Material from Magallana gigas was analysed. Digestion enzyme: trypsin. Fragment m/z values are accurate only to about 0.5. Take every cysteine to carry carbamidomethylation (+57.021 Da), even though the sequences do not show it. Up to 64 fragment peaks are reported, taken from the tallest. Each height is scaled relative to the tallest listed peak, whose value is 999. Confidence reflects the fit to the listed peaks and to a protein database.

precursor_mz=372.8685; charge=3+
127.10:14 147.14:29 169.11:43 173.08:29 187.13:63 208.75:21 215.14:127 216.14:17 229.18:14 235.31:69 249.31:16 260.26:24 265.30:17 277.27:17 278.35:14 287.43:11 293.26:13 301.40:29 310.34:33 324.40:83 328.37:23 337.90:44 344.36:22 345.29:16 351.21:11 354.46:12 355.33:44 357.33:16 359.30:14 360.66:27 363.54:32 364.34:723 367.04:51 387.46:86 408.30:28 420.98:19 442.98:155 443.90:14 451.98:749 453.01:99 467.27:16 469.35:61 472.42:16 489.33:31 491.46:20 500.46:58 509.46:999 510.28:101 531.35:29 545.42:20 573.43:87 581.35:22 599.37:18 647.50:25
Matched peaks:
m/z 187.13: a2
m/z 215.14: b2
m/z 337.90: y5++
m/z 387.46: y6++
m/z 442.98: y7-H2O++ or b4
m/z 451.98: y7++
m/z 509.46: y8++
m/z 545.42: y4
Possible peptides:
1) VDEVEELKR, 0.99
Molecular formula: C47H81N13O18; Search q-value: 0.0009; Observed mass: 1115.584 Da; Order not shown by the fragments: E6-R9